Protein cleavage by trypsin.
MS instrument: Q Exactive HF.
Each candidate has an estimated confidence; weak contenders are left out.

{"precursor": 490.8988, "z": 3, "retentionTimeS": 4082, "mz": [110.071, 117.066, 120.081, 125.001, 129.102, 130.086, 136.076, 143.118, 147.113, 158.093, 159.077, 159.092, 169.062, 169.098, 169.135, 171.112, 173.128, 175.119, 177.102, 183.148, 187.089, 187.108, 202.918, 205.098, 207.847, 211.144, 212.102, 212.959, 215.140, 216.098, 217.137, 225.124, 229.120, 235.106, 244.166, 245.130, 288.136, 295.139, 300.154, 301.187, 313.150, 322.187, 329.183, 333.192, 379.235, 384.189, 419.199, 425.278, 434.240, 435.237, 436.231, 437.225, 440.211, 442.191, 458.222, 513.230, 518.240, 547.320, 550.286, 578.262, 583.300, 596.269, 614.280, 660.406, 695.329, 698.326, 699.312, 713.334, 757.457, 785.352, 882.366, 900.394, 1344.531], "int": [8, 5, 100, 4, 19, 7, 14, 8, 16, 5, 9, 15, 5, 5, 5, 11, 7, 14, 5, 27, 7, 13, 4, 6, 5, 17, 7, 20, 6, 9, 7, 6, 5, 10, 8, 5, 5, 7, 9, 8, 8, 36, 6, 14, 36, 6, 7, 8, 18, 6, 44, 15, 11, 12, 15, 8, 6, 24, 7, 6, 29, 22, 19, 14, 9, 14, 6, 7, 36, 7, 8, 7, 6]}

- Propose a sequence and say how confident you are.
  TGGLEIDSDFGGFR
Confidence: 99%

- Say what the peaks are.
  120.081 [immonium F], 158.093 [y1-NH3], 159.077 [b2], 175.119 [y1], 216.098 [b3], 300.154 [int. GLE], 301.187 [a4], 322.187 [y2], 329.183 [b4], 436.231 [y4], 440.211 [b5-H2O], 458.222 [b5], 583.300 [y5], 698.326 [y6], 785.352 [y7], 900.394 [y8]

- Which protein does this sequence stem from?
  Apoptosis-inducing factor 1, mitochondrial (AIFM1, A0AAA9SP56), residues 409 to 422.

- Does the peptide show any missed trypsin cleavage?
  Zero missed sites.

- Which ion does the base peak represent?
  Peak m/z 120.081 -> immonium F: the immonium ion of phenylalanine.